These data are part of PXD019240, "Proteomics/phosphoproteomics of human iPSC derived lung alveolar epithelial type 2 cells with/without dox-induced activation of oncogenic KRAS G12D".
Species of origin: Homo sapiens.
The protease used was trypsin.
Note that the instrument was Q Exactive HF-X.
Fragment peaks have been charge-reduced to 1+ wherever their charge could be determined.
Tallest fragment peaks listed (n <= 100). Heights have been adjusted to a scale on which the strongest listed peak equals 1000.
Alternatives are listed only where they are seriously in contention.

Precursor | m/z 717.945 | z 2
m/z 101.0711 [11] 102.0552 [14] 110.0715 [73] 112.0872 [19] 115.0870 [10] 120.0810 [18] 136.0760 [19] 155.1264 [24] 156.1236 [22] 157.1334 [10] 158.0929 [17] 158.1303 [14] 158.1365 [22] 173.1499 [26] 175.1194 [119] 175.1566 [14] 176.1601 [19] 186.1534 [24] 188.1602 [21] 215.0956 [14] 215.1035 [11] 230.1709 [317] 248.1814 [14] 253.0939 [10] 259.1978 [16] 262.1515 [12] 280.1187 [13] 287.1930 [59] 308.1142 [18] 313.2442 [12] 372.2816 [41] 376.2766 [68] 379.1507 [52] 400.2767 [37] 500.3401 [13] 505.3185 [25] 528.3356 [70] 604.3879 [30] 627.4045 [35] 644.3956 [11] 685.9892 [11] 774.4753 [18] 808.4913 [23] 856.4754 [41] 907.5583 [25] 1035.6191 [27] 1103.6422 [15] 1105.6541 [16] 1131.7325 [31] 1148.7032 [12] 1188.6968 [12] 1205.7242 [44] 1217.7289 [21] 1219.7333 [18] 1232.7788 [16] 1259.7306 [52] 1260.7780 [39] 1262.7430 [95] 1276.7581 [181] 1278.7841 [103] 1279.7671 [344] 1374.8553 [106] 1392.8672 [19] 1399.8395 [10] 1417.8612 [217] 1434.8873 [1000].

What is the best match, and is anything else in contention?
[TMT6plex]-GLQVFK[TMT6plex]ER (prob. 99%)

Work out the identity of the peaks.
Q immonium 101.0711, E immonium 102.0552, R-NH3 immonium 112.0872, F immonium 120.0810, y1-NH3 158.0929, y1 175.1194, intact tag 230.1709, a1 259.1978, b1 287.1930, a2 372.2816, b2 400.2767, a3 500.3401, b3 528.3356, b4 627.4045, y3-NH3 644.3956, b5 774.4753, y4 808.4913, y5 907.5583, y6 1035.6191, b6 1131.7325, y7 1148.7032, a7 1232.7788, b7 1260.7780, precursor 1434.8873

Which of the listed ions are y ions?
y1, y4, y5, y6 and y7.

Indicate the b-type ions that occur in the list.
b1, b2, b3, b4, b5, b6 and b7.

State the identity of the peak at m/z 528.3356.
Ion b3 is the peak at m/z 528.3356: the first 3 residues (GLQ), charge 1+.